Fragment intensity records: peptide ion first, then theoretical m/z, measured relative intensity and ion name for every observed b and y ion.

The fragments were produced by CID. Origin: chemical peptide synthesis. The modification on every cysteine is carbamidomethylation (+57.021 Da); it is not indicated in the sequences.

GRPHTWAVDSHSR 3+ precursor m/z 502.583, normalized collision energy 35
156.0949 | 1 = b3²⁺
175.1190 | 10 = y1
200.1086 | 2 = y3²⁺
214.1299 | 3 = b2
224.6244 | 1 = b4²⁺
262.1510 | 7 = y2
275.1483 | 8 = b5²⁺
301.1381 | 5 = y5²⁺
311.1826 | 1 = b3
350.6723 | 11 = y6²⁺
368.1879 | 19 = b6²⁺
386.1908 | 7 = y7²⁺
399.2099 | 8 = y3
403.7065 | 25 = b7²⁺
448.2415 | 20 = b4
453.2407 | 28 = b8²⁺
479.2305 | 12 = y8²⁺
486.2419 | 36 = y4
510.7541 | 4 = b9²⁺
529.7543 | 14 = y9²⁺
549.2892 | 11 = b5
554.2701 | 3 = b10²⁺
598.2838 | 2 = y10²⁺
601.2689 | 100 = y5
622.7996 | 4 = b11²⁺
646.8102 | 6 = y11²⁺
666.3156 | 5 = b12²⁺
700.3373 | 24 = y6
735.3685 | 3 = b6
771.3744 | 31 = y7
806.4056 | 15 = b7
905.4741 | 1 = b8
957.4537 | 4 = y8
1020.5010 | 2 = b9
1107.5330 | 1 = b10

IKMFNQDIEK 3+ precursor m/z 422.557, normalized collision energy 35
147.1128 | 6 = y1
187.1170 | 1 = b3²⁺
195.1234 | 1 = y3²⁺
242.1863 | 9 = b2
252.6368 | 1 = y4²⁺
276.1554 | 5 = y2
316.6661 | 7 = y5²⁺
317.6727 | 9 = b5²⁺
373.2268 | 20 = b3
373.6876 | 20 = y6²⁺
381.7020 | 12 = b6²⁺
389.2395 | 19 = y3
439.2155 | 8 = b7²⁺
447.2218 | 4 = y7²⁺
495.7575 | 2 = b8²⁺
504.2664 | 51 = y4
512.7421 | 34 = y8²⁺
520.2952 | 5 = b4
560.2788 | 6 = b9²⁺
576.7896 | 100 = y9²⁺
632.3250 | 17 = y5
634.3381 | 6 = b5
746.3679 | 5 = y6
762.3967 | 1 = b6
877.4236 | 2 = b7
893.4363 | 1 = y7
990.5077 | 1 = b8
1024.4768 | 1 = y8

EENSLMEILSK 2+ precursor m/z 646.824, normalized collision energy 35
234.1448 | 15 = y2
259.0925 | 3 = b2
295.1814 | 1 = y5²⁺
347.2289 | 29 = y3
373.1354 | 2 = b3
417.2437 | 1 = y7²⁺
460.1674 | 29 = b4
460.3130 | 29 = y4
517.7812 | 5 = y9²⁺
573.2515 | 8 = b5
582.3025 | 4 = y10²⁺
589.3555 | 57 = y5
704.2920 | 3 = b6
720.3961 | 100 = y6
833.3345 | 25 = b7
833.4801 | 25 = y7
920.5121 | 13 = y8
946.4186 | 3 = b8
1034.5551 | 14 = y9
1059.5027 | 7 = b9
1146.5347 | 3 = b10
1163.5977 | 2 = y10

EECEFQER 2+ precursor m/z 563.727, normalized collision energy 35
175.1190 | 13 = y1
259.0925 | 4 = b2
290.1479 | 21 = y4²⁺
304.1616 | 49 = y2
419.1231 | 3 = b3
432.2201 | 74 = y3
434.6845 | 60 = y6²⁺
499.2058 | 1 = y7²⁺
548.1657 | 4 = b4
579.2885 | 100 = y4
695.2341 | 3 = b5
708.3311 | 44 = y5
823.2927 | 2 = b6
868.3618 | 21 = y6
952.3353 | 2 = b7
997.4044 | 1 = y7

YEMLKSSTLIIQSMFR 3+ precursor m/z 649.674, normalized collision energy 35
227.1176 | 5 = y3²⁺
293.1132 | 9 = b2
322.1874 | 25 = y2
333.1700 | 2 = b5²⁺
334.6629 | 5 = y5²⁺
391.2049 | 25 = y6²⁺
420.2020 | 1 = b7²⁺
424.1537 | 5 = b3
447.7469 | 15 = y7²⁺
453.2278 | 34 = y3
504.2890 | 8 = y8²⁺
527.2679 | 23 = b9²⁺
537.2377 | 14 = b4
540.2599 | 83 = y4
554.8128 | 11 = y9²⁺
583.8099 | 76 = b10²⁺
598.3288 | 6 = y10²⁺
640.3519 | 91 = b11²⁺
665.3327 | 20 = b5
668.3185 | 100 = y5
704.3812 | 59 = b12²⁺
747.8973 | 39 = b13²⁺
752.3647 | 4 = b6
781.4025 | 74 = y6
813.4175 | 16 = b14²⁺
827.9546 | 33 = y14²⁺
839.3968 | 6 = b7
886.9517 | 9 = b15²⁺
892.4759 | 3 = y15²⁺
894.4866 | 18 = y7
940.4445 | 7 = b8
1007.5707 | 1 = y8
1053.5286 | 34 = b9
1108.6183 | 1 = y9
1166.6125 | 45 = b10
1279.6967 | 6 = b11
1407.7552 | 1 = b12
1410.7773 | 1 = y12

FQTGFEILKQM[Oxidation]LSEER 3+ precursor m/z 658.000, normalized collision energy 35
217.1057 | 1 = y3²⁺
276.1343 | 10 = b2
304.1616 | 3 = y2
317.1638 | 1 = y5²⁺
377.1819 | 2 = b3
433.2041 | 1 = y3
434.2034 | 1 = b4
454.7108 | 1 = y7²⁺
518.7582 | 5 = y8²⁺
520.2361 | 4 = y4
532.7924 | 1 = b9²⁺
575.3002 | 5 = y9²⁺
581.2719 | 1 = b5
631.8423 | 4 = y10²⁺
633.3203 | 3 = y5
670.3394 | 1 = b11²⁺
696.3636 | 7 = y11²⁺
710.3144 | 1 = b6
726.8814 | 1 = b12²⁺
769.8978 | 5 = y12²⁺
770.3974 | 5 = b13²⁺
780.3557 | 1 = y6
798.4085 | 22 = y13²⁺
823.3985 | 1 = b7
834.9187 | 1 = b14²⁺
848.9324 | 100 = y14²⁺
899.4400 | 1 = b15²⁺
908.4142 | 2 = y7
912.9617 | 2 = y15²⁺
936.4825 | 1 = b8
1036.5092 | 1 = y8
1064.5775 | 1 = b9
1149.5933 | 1 = y9
1192.6361 | 1 = b10
1262.6772 | 1 = y10
1339.6715 | 1 = b11
1391.7198 | 1 = y11
1538.7883 | 1 = y12

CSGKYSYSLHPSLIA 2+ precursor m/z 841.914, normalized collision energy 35
248.0699 | 1 = b2
305.0914 | 2 = b3
316.2231 | 1 = y3
403.2551 | 1 = y4
419.2451 | 1 = y8²⁺
433.1864 | 4 = b4
467.1922 | 1 = b8²⁺
500.3079 | 28 = y5
544.2928 | 1 = y10²⁺
596.2497 | 4 = b5
637.3668 | 11 = y6
640.7900 | 2 = b11²⁺
683.2817 | 5 = b6
684.3061 | 11 = b12²⁺
689.8719 | 2 = y12²⁺
718.3826 | 9 = y13²⁺
740.8481 | 40 = b13²⁺
750.4509 | 3 = y7
761.8986 | 2 = y14²⁺
797.3901 | 100 = b14²⁺
837.4828 | 1 = y8
846.3451 | 1 = b7
933.3771 | 2 = b8
1000.5462 | 6 = y9
1046.4612 | 12 = b9
1087.5782 | 13 = y10
1183.5200 | 60 = b10
1250.6416 | 15 = y11
1280.5729 | 1 = b11
1367.6049 | 1 = b12
1378.7366 | 1 = y12
1435.7579 | 1 = y13
1480.6890 | 1 = b13

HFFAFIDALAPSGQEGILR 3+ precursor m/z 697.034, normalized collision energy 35
201.1472 | 1 = y3²⁺
285.1346 | 1 = b2
288.2030 | 3 = y2
294.1792 | 1 = y5²⁺
325.6579 | 1 = b5²⁺
358.2085 | 1 = y6²⁺
382.2000 | 1 = b6²⁺
386.7192 | 1 = y7²⁺
401.2871 | 1 = y3
430.2352 | 1 = y8²⁺
432.2030 | 1 = b3
439.7134 | 4 = b7²⁺
458.3085 | 3 = y4
475.2320 | 22 = b8²⁺
478.7616 | 39 = y9²⁺
503.2401 | 1 = b4
514.2802 | 15 = y10²⁺
531.7740 | 48 = b9²⁺
567.2925 | 100 = b10²⁺
570.8222 | 2 = y11²⁺
587.3511 | 2 = y5
606.3408 | 1 = y12²⁺
615.8190 | 2 = b11²⁺
650.3085 | 3 = b5
659.3350 | 3 = b12²⁺
663.8542 | 1 = y13²⁺
715.4097 | 1 = y6
720.3963 | 1 = y14²⁺
751.8750 | 1 = b14²⁺
763.3926 | 2 = b6
772.4312 | 6 = y7
829.4490 | 1 = y16²⁺
859.4632 | 3 = y8
878.4196 | 4 = b7
902.9832 | 4 = y17²⁺
949.4567 | 23 = b8
956.5160 | 89 = y9
957.9911 | 54 = b18²⁺
976.5175 | 1 = y18²⁺
1027.5531 | 7 = y10
1062.5408 | 9 = b9
1133.5779 | 22 = b10
1140.6372 | 1 = y11
1211.6743 | 1 = y12
1230.6306 | 1 = b11